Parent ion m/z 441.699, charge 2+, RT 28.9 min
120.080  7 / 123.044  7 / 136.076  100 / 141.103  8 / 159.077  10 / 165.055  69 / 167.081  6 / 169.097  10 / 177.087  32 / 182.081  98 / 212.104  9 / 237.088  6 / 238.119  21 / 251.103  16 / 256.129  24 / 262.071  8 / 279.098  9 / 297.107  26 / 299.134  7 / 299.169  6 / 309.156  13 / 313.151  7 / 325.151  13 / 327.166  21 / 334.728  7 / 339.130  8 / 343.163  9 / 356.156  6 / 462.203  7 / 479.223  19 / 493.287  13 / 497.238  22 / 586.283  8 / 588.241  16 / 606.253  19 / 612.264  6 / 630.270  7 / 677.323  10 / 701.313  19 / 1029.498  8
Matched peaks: [(136.08, "immonium Y"), (141.10, "a2"), (159.08, "internal-SA"), (169.10, "b2"), (182.08, "y1"), (238.12, "b3-H2O"), (256.13, "b3"), (279.10, "y2-H2O"), (297.11, "y2"), (299.17, "a4"), (309.16, "b4-H2O"), (327.17, "b4"), (343.16, "internal-PSAS"), (497.24, "b6-H2O"), (586.28, "b7"), (701.31, "b8")]
Sequence: APSASTADY
Chance of being right: 99%
Modified residues: none
Formula: C37H55N9O16
Explained intensity: 56%
Bond coverage: 5 of 8
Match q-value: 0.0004
Protein: Transcription factor 4 (TCF4, P15884)
Residues: 186-194
Species: Homo sapiens

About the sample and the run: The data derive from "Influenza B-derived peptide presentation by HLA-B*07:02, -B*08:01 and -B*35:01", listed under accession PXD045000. organism=Homo sapiens. Experimental condition: strain: C1R.B*35:01; material: B-lymphoblastoid cells; genotype: transfected with HLA-B*35:01; treatment: uninfected; extract: HLA class I peptides immunopurified with W6/32 antibody; fraction: pool 6. No enzymatic digestion preceded the measurement of these peptides. Instrument used: Q Exactive.